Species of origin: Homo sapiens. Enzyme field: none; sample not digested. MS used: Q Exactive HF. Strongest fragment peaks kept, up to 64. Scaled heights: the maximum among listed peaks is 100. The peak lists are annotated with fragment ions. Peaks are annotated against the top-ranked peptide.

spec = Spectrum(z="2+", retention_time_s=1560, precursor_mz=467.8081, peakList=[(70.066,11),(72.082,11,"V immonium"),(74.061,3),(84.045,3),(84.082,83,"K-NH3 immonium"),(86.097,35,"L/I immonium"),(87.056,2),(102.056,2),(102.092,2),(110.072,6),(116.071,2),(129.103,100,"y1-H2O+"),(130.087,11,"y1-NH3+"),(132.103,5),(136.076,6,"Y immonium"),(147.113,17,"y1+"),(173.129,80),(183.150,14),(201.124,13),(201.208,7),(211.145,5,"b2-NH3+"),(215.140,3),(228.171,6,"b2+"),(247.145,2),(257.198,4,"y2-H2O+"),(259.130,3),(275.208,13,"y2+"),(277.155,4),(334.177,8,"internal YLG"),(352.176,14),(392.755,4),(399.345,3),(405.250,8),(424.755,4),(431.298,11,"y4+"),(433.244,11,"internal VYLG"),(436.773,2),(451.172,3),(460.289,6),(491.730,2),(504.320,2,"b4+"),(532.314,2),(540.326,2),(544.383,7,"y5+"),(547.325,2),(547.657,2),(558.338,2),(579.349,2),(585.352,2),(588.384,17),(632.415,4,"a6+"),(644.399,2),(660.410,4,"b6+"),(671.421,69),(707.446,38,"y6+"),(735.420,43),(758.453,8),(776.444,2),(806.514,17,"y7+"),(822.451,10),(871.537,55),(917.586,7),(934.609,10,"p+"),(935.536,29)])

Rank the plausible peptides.
KVYLGVKK (prob. 0.99)

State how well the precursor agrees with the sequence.
Using the theoretical m/z of 467.8078, one obtains an error of +0.5 ppm.

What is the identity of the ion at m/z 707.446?
m/z 707.446, ion y6+, the last 6 residues (YLGVKK), charge 1+.

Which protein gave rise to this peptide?
Arf-GAP with Rho-GAP domain, ANK repeat and PH domain-containing protein 1 (ARAP1, Q96P48), residues 1343 to 1350.